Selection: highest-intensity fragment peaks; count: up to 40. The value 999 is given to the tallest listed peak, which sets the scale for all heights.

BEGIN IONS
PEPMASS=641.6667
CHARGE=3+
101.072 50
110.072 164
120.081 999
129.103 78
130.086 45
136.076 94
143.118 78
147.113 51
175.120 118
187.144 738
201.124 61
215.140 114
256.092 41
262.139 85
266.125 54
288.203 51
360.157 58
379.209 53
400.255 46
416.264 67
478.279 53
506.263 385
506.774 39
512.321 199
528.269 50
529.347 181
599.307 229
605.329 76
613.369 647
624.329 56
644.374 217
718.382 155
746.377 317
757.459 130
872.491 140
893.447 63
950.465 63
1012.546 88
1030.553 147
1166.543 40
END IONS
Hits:
1. RQWGAFFGTDLDLQLR [99%]
PTMs: none; Calculated monoisotopic mass: 1921.9799 Da; Matched intensity: 53%; Bonds covered: 12 of 15; Protein: Uncharacterized isochorismatase family protein YwoC (ywoC, P94573); Residues: 102-117; Precursor neutral mass: 1921.978 Da; Residues the ladder does not order: R1-G4
Fragment ions: 175.120 = y1+, 288.203 = y2+, 416.264 = y3+, 529.347 = y4+, 644.374 = y5+, 757.459 = y6+, 872.491 = y7+, 1030.553 = y9+, 528.269 = b4+, 599.307 = b5+, 746.377 = b6+, 893.447 = b7+, 950.465 = b8+, 1166.543 = b10+, 512.321 = y4-NH3+, 1012.546 = y9-H2O+, 506.774 = y9-H2O++, 718.382 = a6+, 101.072 = imm Q, 120.081 = imm F

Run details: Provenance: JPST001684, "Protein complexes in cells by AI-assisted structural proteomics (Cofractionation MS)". Origin (species): Bacillus subtilis subsp. subtilis str. 168. Recorded for this sample: strain: 168. The enzyme used for digestion was trypsin. Run on Q Exactive.